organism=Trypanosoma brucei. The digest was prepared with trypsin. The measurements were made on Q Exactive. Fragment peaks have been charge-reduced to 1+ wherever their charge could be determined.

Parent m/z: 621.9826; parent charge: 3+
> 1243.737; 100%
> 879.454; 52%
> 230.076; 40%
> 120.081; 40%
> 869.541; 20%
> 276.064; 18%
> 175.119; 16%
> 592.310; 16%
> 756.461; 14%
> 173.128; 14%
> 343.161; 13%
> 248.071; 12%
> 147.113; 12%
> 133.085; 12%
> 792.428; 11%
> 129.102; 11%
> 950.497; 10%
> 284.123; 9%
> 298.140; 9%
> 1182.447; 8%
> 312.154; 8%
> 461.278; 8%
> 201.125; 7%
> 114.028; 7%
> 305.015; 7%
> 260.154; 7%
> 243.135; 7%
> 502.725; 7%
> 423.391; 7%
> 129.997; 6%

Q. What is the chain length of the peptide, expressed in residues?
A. 17 residues in total.

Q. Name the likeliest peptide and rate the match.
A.
- DNLEETVLASSIMNTVK: very strong

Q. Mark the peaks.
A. 129.102 y1-18 | 147.113 y1 | 230.076 b2 | 343.161 b3 | 461.278 y4 | 592.310 y5 | 792.428 y7 | 879.454 y8 | 950.497 y9

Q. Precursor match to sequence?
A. The theoretical m/z is 621.9838, which gives an error of -1.9 ppm.